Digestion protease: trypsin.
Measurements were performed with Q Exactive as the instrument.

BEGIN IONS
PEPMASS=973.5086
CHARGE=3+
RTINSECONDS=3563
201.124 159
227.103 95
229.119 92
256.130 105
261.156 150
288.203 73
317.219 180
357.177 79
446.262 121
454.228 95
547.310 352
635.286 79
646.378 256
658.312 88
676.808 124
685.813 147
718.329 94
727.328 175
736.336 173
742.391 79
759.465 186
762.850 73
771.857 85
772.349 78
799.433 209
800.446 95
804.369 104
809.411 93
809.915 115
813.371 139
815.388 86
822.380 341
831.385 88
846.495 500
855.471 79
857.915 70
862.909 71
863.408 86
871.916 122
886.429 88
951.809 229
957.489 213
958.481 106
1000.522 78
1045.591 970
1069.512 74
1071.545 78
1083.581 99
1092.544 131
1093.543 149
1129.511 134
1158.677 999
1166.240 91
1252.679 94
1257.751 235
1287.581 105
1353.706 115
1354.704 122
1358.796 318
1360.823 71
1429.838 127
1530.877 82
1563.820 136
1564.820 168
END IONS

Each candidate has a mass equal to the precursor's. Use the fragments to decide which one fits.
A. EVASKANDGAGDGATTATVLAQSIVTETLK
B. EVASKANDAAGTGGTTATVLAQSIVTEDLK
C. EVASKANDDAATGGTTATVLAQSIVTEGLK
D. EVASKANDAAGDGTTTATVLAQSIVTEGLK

Answer: D
Count the b and y ions that match: 2 for A, 4 for B, 16 for C and 18 for D.

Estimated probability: 99%
Fragment matches: y3 at 317.22, y4 at 446.26, y5 at 547.31, y6 at 646.38, y7 at 759.47, y8 at 846.50, y10 at 1045.59, y11 at 1158.68, y12 at 1257.75, y13 at 1358.80, y14 at 1429.84, y15 at 1530.88, b2 at 229.12, b8 at 815.39, b9 at 886.43, b12 at 1129.51, b14 at 1287.58, b18 2+ at 831.39, b14-H2O 2+ at 635.29, b15-H2O 2+ at 685.81, b16-H2O 2+ at 736.34, b17-H2O 2+ at 771.86, b17-NH3 2+ at 772.35, b18-H2O 2+ at 822.38, b19-H2O 2+ at 871.92, a2 at 201.12